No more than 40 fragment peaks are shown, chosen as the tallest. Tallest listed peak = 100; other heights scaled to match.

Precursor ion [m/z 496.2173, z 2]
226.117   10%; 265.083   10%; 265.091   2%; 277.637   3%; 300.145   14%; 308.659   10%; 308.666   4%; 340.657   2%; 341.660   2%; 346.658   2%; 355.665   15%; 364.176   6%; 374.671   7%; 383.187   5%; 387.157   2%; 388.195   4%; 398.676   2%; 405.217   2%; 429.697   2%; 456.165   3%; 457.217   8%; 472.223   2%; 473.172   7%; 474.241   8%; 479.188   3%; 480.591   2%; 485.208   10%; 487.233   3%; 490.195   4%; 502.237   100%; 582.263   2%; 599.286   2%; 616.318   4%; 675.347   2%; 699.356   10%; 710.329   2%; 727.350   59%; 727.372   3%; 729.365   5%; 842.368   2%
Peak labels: y2 = 265.083, y4 = 490.195, b4 = 388.195, b5 = 502.237, b6 = 599.286, b6(2+) = 300.145, b7 = 727.350, b7(2+) = 364.176, b8(2+) = 429.697, y4-17 = 473.172, b5-17 = 485.208, b6-17 = 582.263, b7-17 = 710.329, b7-17(2+) = 355.665, a5 = 474.241, a7 = 699.356, internal PQ = 226.117
Proposed peptide: RSGSNPQMD
Conf.: 99%
Could also be: n/a
Modified residues: none
Molecular formula: C37H62N14O16S
Matched intensity: 77%
Backbone bonds with an ion: 5 of 8
Protein match: Islet amyloid polypeptide (Iapp, P12968)
Location: 27-35

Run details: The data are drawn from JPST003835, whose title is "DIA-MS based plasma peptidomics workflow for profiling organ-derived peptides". The origin of the sample is Mus musculus. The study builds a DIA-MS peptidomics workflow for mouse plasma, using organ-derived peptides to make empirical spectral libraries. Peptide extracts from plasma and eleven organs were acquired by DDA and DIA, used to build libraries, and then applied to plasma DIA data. Sample conditions: material: pancreas; extract: endogenous peptide extract. Protease treatment was omitted before the peptides were measured. MS used: timsTOF HT.